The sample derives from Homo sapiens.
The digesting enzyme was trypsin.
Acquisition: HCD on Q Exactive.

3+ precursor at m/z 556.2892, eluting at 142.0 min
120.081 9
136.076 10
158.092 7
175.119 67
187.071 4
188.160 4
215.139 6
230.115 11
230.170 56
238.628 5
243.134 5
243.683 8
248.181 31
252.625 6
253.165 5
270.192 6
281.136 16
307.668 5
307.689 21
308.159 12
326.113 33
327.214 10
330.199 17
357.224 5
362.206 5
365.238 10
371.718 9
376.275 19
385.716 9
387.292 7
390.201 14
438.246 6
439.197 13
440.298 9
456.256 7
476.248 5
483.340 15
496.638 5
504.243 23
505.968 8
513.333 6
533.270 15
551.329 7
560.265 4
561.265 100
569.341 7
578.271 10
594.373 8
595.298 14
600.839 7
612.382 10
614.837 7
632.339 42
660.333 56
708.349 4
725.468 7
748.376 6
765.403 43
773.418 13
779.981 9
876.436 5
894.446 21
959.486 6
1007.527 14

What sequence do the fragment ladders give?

With m/z 556.2892 and charge 3+, the precursor has a neutral mass of 1665.846 Da.

Start at 19.018 (water plus a proton) and follow the y series from the C-terminus:
y1 175.119: +156.101 = R
y2 326.113: +150.994 = C(+47.98)
y3 439.197: +113.084 = L/I
y4 595.298: +156.101 = R
y6 765.403: +170.105 = perhaps A + V, or G + L/I (order unknown)
y7 894.446: +129.043 = E
y8 1007.527: +113.081 = L/I
Whole peptide (MH+) minus the last y ion: 659.33 = a gap of unknown composition

Stepping through the b ions from the N-terminus, beginning from a proton (1.007):
b1 390.201: +389.194 = C(+57.02) with the terminal +229.16
b2 504.243: +114.042 = N
b3 561.265: +57.022 = G
b4 660.333: +99.068 = V
b5 773.418: +113.085 = L/I
b 959.486: +186.068 = perhaps W, or A + D, or E + G (order unknown)

Joining the ladders at b 959.486 and y 765.403: 57.03 = G
Joining the ladders at b 959.486 and y 595.298: 113.08 = L/I

Answer: the peptide is (+229.16)-C(+57.02)NGVLEGIRIC(+47.98)R, with calculated mass 1665.849 Da. Note that the steps do not separate L from I.

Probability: 0.90
Fragment ions:
* 158.09 = y1-NH3
* 175.12 = y1
* 187.07 = int. EG
* 215.14 = int. LE-CO
* 230.17 = intact tag
* 243.13 = int. LE
* 270.19 = int. IR
* 326.11 = y2
* 327.21 = int. GIR
* 362.21 = a1
* 390.20 = b1
* 439.20 = y3
* 440.30 = int. GIRI
* 456.26 = int. EGIR
* 476.25 = a2
* 504.24 = b2
* 533.27 = a3
* 561.27 = b3
* 578.27 = y4-NH3
* 595.30 = y4
* 614.84 = b9++
* 632.34 = a4
* 660.33 = b4
* 748.38 = y6-NH3
* 765.40 = y6
* 773.42 = b5
* 876.44 = y7-H2O
* 894.45 = y7
* 959.49 = b7
* 1007.53 = y8